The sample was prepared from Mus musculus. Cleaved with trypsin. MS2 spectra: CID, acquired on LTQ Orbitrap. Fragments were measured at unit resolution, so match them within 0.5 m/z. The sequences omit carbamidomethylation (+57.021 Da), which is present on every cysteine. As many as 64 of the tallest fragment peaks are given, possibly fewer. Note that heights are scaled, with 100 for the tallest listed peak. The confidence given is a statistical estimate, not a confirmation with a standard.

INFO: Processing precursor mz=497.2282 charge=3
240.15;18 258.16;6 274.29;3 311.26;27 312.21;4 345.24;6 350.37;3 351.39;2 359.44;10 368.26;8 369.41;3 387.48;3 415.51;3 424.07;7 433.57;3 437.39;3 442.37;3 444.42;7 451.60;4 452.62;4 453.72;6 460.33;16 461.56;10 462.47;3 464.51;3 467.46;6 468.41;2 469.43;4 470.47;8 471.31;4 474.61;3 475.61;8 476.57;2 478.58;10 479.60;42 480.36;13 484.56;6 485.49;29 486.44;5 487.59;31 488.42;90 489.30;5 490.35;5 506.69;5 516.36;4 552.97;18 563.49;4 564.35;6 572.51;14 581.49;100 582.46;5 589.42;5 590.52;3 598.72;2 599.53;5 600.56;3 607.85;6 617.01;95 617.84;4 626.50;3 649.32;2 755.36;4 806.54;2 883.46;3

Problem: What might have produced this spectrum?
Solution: EQAGEEEKEDAVR (prob. 99%)

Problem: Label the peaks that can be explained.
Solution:
- y10++, 581.49
- y11++, 617.01
- y8++, 488.42
- b3-H2O, 311.26
- y9++, 552.97
- b2-H2O or y6+++, 240.15
- y4, 460.33
- y6++, 359.44
- b4-H2O, 368.26
- b2, 258.16
- y3, 345.24
- y5, 589.42
- y2, 274.29
- y5 isotope, 590.52
- b4-H2O isotope, 369.41

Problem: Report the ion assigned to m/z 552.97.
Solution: m/z 552.97 represents y9++, namely the last 9 residues (EEEKEDAVR), charge 2+.

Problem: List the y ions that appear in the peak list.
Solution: y2, y3, y4, y5, y6, y8, y9, y10 and y11.